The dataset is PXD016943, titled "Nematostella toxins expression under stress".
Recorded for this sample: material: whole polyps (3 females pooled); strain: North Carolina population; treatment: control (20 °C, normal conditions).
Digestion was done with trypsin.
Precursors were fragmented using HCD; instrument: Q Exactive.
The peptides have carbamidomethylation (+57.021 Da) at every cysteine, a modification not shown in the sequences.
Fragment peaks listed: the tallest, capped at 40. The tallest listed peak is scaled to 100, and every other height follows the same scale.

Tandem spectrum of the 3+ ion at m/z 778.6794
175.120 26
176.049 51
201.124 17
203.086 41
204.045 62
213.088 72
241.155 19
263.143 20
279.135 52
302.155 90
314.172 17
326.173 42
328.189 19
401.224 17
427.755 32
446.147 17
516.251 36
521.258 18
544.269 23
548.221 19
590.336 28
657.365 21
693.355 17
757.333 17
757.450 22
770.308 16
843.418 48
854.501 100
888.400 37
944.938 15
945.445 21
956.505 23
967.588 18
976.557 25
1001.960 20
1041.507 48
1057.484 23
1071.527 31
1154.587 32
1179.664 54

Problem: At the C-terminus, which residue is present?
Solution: R, that is, arginine.

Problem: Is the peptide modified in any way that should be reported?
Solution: Yes, the peptide bears carbamylation on the N-terminus.

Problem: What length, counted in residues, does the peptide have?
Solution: Length: 18 residues.

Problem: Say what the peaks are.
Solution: 175.120 = y1, 544.269 = y4, 843.418 = y7, 956.505 = y8, 1071.527 = y9, 693.355 = y11++, 888.400 = y14++, 944.938 = y15++, 1001.960 = y16++, 204.045 = b1, 446.147 = b3, 1057.484 = y17-NH3++, 176.049 = a1, 945.445 = y15++ M+1

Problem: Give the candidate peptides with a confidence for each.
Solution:
1. (carb)-CQNICDDWKDLGELTMHR, 90%

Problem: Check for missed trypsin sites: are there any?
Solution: Cleavage was missed after K9, for a total of 1.

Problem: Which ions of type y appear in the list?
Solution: y1, y4, y7, y8, y9, y11, y14, y15 and y16.